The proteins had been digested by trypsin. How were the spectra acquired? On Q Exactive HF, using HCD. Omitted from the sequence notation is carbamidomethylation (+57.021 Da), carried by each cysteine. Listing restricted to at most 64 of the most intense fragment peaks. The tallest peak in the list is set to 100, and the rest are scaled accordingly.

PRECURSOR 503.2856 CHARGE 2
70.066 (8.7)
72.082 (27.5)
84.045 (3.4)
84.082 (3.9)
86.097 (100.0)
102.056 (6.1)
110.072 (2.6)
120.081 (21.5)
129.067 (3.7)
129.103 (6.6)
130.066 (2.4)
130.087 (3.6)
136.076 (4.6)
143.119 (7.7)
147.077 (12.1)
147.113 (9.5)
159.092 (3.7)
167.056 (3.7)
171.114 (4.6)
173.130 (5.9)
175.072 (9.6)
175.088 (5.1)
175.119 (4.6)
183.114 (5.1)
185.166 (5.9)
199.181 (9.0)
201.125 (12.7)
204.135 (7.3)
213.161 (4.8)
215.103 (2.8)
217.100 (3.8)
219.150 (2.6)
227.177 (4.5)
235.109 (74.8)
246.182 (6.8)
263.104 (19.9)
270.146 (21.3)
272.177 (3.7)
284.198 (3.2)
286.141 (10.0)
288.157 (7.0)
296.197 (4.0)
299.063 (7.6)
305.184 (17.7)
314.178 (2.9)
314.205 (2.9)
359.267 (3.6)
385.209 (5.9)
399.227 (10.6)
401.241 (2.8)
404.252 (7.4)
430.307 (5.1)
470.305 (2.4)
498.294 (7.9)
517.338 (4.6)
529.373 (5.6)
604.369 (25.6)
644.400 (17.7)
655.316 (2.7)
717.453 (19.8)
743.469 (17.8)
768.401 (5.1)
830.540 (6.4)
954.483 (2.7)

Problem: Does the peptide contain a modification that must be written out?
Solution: No, nothing to report.

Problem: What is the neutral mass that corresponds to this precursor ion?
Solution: A neutral mass of 1004.557 Da follows from (m/z − 1.00728) × 2.

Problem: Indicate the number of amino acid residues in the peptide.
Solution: It has 9 residues.

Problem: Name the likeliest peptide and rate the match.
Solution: DFVDVALVK
Reliability: very strong, 99%

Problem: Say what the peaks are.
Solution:
147.113,y1+
246.182,y2+
359.267,y3+
430.307,y4+
529.373,y5+
644.400,y6+
743.469,y7+
263.104,b2+
129.103,y1-H2O+
130.087,y1-NH3+
235.109,a2+
143.119,internal VA-CO
171.114,internal VA
185.166,internal LV-CO
213.161,internal LV
215.103,internal VD
284.198,internal VAL
286.141,internal DVA
385.209,internal VDVA
399.227,internal DVAL
72.082,Imm-V
84.082,Imm-K-NH3
86.097,Imm-L/I
120.081,Imm-F

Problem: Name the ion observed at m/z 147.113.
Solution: Peak m/z 147.113 -> y1+: the last residue (K), charge 1+.